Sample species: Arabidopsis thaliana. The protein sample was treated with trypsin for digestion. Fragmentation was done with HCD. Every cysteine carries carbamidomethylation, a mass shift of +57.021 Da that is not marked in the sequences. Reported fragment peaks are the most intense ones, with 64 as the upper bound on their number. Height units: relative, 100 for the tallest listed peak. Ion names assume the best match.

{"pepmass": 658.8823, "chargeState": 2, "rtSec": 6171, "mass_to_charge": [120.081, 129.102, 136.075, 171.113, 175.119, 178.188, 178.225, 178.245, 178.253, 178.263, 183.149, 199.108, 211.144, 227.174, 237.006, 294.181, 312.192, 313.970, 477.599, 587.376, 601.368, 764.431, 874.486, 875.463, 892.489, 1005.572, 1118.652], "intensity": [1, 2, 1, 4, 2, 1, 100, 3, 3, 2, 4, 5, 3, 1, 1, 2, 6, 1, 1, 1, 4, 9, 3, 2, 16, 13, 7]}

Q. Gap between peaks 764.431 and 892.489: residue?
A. The gap comes to 128.058. The residue that fits is glutamine (Q), residue mass 128.059.

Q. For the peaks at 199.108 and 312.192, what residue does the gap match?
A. The gap comes to 113.084. The residue that fits is leucine or isoleucine (L/I), residue mass 113.084.

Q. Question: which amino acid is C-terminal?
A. R (arginine).

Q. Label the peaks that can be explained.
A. 175.119 y(1) +R, 601.368 y(5), 764.431 y(6) +Y, 892.489 y(7) +Q, 1005.572 y(8) +L, 1118.652 y(9) +L, 199.108 b(2) +TP, 312.192 b(3) +L, 874.486 y(7)-H2O, 875.463 y(7)-NH3, 294.181 b(3)-H2O, 171.113 a(2), 136.075 imm Y

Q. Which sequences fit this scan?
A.
  TPLLQYAEIIR, probability 99%

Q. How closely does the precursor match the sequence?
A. Calculated m/z: 658.8823; error: 0.0 ppm.

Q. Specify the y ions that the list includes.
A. y1, y5, y6, y7, y8 and y9.

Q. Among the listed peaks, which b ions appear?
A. b2 and b3.